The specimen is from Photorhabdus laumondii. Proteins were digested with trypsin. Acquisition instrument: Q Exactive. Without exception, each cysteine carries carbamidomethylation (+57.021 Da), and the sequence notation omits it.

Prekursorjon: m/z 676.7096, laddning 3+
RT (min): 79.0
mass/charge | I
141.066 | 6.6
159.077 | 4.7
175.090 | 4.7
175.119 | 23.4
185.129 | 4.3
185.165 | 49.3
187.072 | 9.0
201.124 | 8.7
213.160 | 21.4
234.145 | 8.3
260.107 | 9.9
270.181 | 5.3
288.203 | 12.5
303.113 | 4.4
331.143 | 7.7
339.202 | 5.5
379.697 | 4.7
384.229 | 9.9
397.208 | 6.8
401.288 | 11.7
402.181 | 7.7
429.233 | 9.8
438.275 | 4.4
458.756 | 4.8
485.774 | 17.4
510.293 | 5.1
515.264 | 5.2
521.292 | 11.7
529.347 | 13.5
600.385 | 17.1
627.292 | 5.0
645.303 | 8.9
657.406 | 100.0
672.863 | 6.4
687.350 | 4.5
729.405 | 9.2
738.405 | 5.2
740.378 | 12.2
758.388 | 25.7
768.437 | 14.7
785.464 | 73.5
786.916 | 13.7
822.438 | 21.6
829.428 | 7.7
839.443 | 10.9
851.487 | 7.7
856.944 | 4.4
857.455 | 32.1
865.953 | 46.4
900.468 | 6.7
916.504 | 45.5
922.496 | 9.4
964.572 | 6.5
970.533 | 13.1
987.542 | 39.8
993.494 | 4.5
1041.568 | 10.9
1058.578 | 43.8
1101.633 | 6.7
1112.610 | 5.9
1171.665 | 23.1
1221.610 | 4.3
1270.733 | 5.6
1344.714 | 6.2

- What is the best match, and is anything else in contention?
    VIGSVACAVIAAMQGAQIIR | 99%

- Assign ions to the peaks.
  y1 (175.119); int IA (185.129); a2 (185.165); b2 (213.160); int MQ (260.107); b3 (270.181); y2 (288.203); int ACA (303.113); int VAC (331.143); b4-H2O (339.202); y3 (401.288); int VACA (402.181); b5-H2O (438.275); y8++ (458.756); y4 (529.347); y5 (600.385); y6 (657.406); b7 (687.350); b8-H2O (740.378); b8 (758.388); y7-NH3 (768.437); y7 (785.464); y15++ (786.916); b9-H2O (839.443); b9 (857.455); y8 (916.504); b10 (970.533); y9 (987.542); b11 (1041.568); y10 (1058.578); b12 (1112.610); y11 (1171.665); y12 (1270.733)
Likely co-fragmented peptide: ADLSADINEHLIVELYSK (3+), giving b2 (187.072); y2 (234.145); y3 (397.208); y4 (510.293); y6 (738.405); y7 (851.487); y8 (964.572); y9 (1101.633); y11 (1344.714)